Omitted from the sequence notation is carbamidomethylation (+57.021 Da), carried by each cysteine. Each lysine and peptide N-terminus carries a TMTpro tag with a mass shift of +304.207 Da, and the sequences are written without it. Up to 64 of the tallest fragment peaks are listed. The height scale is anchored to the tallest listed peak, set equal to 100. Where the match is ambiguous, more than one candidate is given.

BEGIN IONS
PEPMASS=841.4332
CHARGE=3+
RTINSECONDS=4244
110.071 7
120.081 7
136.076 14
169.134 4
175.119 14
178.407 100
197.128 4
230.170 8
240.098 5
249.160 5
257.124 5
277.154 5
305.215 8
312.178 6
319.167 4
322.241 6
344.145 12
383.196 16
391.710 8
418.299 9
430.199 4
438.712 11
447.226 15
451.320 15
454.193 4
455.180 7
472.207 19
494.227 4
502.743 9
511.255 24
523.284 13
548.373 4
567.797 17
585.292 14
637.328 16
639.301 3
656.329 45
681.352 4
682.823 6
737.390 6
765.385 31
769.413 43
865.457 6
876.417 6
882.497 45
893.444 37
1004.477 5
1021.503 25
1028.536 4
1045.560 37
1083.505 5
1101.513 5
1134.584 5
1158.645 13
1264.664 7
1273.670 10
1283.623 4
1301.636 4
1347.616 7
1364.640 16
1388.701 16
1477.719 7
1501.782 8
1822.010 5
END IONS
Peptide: W(diox)NQQQLDDLYLIAICHR
Confidence in the match: 0.90
Other contenders: none
Elemental formula: C105[13C]7H173N29[15N]2O33S | Calculated mass: 2521.2708 Da | Cleavages seen: 16 of 16 | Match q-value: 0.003 | From protein: m7GpppX diphosphatase (DCPS, Q96C86) | Position in protein: 208-224 | Protein's organism: Homo sapiens | Neutral mass: 2521.278 Da
Fragment ions: 175.119 (y1 +R); 312.178 (y2 +H); 472.207 (y3 +C); 585.292 (y4 +I); 656.329 (y5 +A); 769.413 (y6 +I); 882.497 (y7 +L); 1045.560 (y8 +Y); 1158.645 (y9 +L); 1273.670 (y10 +D); 1388.701 (y11 +D); 1501.782 (y12 +L); 523.284 (b1 +W(diox)); 637.328 (b2 +N); 765.385 (b3 +Q); 893.444 (b4 +Q); 1021.503 (b5 +Q); 1134.584 (b6 +L); 1364.640 (b8 +DD); 1477.719 (b9 +L); 455.180 (y3-NH3); 639.301 (y5-NH3); 1028.536 (y8-NH3); 876.417 (b4-NH3); 1004.477 (b5-NH3); 1347.616 (b8-NH3); 737.390 (a3); 249.160 (int(LY-CO)); 257.124 (int(QQ)); 277.154 (int(LY)); 344.145 (int(LDD)); 110.071 (Imm-H); 136.076 (Imm-Y); 305.215 (tag ion)

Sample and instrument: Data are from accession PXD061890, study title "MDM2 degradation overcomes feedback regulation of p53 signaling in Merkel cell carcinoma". Organism(s): Homo sapiens. Enzyme used for proteolysis: trypsin. Note that the data were acquired on Orbitrap Fusion Lumos with HCD fragmentation.